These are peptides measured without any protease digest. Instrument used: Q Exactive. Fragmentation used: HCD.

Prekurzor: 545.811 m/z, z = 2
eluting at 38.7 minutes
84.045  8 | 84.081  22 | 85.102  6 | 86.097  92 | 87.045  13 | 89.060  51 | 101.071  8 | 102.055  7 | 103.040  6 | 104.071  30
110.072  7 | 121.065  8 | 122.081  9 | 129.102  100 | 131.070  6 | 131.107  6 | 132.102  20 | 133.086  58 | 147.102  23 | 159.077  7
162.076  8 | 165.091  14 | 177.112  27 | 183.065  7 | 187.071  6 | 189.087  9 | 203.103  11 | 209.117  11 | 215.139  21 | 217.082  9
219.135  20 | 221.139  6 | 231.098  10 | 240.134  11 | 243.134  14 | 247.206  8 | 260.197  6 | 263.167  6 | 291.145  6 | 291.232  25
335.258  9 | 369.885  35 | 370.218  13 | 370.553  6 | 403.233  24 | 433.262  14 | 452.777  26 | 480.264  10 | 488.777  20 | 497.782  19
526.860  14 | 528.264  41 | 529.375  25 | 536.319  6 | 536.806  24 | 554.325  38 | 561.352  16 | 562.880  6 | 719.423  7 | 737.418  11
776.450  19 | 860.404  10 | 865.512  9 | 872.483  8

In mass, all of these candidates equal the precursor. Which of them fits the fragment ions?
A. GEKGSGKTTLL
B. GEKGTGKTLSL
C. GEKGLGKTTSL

B, namely GEKGTGKTLSL.

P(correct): 99%
Peak labels: 86.097 = imm L/I | 452.777 = y9++ | 536.806 = precursor-H2O++ | 84.081 = imm K-NH3 | 219.135 = y2 | 132.102 = y1 | 776.450 = y8 | 561.352 = y5 | 433.262 = y4 | 480.264 = b10++ | 84.045 = imm E-H2O | 872.483 = b9 | 102.055 = imm E | 719.423 = y7 | 159.077 = a2 | 187.071 = b2